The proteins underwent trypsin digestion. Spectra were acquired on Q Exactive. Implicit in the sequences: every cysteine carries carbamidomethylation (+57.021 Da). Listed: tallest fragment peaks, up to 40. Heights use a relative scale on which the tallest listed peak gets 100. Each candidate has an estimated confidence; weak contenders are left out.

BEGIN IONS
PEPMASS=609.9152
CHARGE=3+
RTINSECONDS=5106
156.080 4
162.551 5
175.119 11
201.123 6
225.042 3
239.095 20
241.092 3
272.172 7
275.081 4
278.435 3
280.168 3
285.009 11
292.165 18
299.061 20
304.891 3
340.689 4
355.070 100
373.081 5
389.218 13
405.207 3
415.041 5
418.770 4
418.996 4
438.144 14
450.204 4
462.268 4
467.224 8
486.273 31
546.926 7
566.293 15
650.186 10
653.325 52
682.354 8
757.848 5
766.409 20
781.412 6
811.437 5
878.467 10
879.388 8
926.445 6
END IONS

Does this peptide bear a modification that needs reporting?
No, none to report.

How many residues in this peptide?
14 residues in total.

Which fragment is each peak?
* 175.119 = y1
* 275.081 = b2
* 438.144 = b3
* 467.224 = y3
* 566.293 = y4
* 653.325 = y5
* 766.409 = y6
* 926.445 = y7

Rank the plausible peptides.
NCYYDDACLSVYER
Confidence: confident